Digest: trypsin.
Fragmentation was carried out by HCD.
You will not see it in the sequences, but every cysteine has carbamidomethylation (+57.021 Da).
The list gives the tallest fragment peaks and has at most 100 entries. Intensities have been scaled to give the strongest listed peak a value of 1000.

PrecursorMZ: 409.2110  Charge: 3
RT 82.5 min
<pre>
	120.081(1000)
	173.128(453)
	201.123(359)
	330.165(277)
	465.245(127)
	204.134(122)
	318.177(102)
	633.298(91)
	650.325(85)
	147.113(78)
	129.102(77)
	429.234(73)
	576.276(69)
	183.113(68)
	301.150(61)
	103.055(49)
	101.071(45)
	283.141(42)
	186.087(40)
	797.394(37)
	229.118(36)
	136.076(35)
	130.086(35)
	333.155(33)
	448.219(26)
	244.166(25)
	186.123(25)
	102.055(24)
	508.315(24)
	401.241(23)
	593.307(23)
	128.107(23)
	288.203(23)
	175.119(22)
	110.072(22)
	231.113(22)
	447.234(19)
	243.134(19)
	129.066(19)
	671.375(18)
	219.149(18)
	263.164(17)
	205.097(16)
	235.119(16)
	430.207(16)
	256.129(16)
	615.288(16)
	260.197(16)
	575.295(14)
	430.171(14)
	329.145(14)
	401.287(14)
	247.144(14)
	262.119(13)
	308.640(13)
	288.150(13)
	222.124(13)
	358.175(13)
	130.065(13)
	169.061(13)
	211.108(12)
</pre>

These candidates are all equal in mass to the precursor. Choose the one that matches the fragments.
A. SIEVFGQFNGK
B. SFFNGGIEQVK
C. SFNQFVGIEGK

Final answer: A, SIEVFGQFNGK. Matches among the b and y ions: 10 for A, 1 for B and 2 for C.

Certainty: 99%
Annotated peaks:
* 120.081 = immonium F
* 173.128 = a2
* 201.123 = b2
* 330.165 = b3
* 465.245 = y4
* 204.134 = y2
* 318.177 = y3
* 633.298 = y6-17
* 650.325 = y6
* 147.113 = y1
* 129.102 = y1-18
* 429.234 = b4
* 576.276 = y5-17
* 183.113 = b2-18
* 301.150 = y3-17
* 101.071 = immonium Q
* 186.087 = internal GQ
* 797.394 = y7
* 229.118 = internal EV
* 130.086 = y1-17
* 333.155 = internal FGQ
* 448.219 = y4-17
* 186.123 = y2-18
* 102.055 = immonium E
* 401.241 = a4
* 593.307 = y5
* 447.234 = y4-18
* 243.134 = internal IE
* 219.149 = internal VF-28
* 205.097 = internal FG
* 247.144 = internal VF
* 262.119 = internal FN
* 211.108 = internal EV-18